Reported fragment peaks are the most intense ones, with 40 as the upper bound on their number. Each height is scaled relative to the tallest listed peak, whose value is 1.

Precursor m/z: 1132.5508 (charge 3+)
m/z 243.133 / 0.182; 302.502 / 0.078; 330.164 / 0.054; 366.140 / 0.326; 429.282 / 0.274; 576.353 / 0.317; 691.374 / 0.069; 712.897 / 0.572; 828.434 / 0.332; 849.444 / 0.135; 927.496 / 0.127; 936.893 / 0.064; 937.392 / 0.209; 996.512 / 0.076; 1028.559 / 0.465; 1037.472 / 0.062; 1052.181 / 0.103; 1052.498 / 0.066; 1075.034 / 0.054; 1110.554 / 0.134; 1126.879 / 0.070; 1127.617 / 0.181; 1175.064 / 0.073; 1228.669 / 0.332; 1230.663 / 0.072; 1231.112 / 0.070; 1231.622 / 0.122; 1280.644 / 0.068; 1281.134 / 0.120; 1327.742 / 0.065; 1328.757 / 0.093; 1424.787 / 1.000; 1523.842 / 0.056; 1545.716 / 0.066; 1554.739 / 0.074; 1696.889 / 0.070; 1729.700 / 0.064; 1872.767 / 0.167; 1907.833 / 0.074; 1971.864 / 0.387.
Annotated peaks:
ion	m/z
b2	243.133
b3	330.164
y4	429.282
y5	576.353
y6	691.374
y13++	712.897
y7	828.434
y8	927.496
b17++	936.893
y9	1028.559
parent-NH3+++	1126.879
y10	1127.617
y11	1228.669
y23++	1231.112
y23++ 13C	1231.622
y24++	1280.644
y12	1327.742
y13	1424.787
y14	1523.842
b17	1872.767
b18	1971.864
Peptide: LESEETM(+15.99)VLEAHDAQ(+0.98)GDVPVTVTVHDFPGKK
Match confidence: 65%
Other candidates: something unlisted, probability 35%
Observed mass: 3394.631 Da

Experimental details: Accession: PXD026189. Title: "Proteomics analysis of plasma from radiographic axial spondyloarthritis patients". The origin of the sample is Homo sapiens. Plasma depleted of six abundant proteins (Hu6 affinity cartridge), short SDS-PAGE migration, single band excised, trypsin digestion, label-free LC-MS/MS on Q Exactive HF. The sample: material: depleted plasma; treatment: adalimumab; clinical group: axial spondyloarthritis, responder. The enzyme used for digestion was trypsin. Spectra were acquired on Q Exactive HF.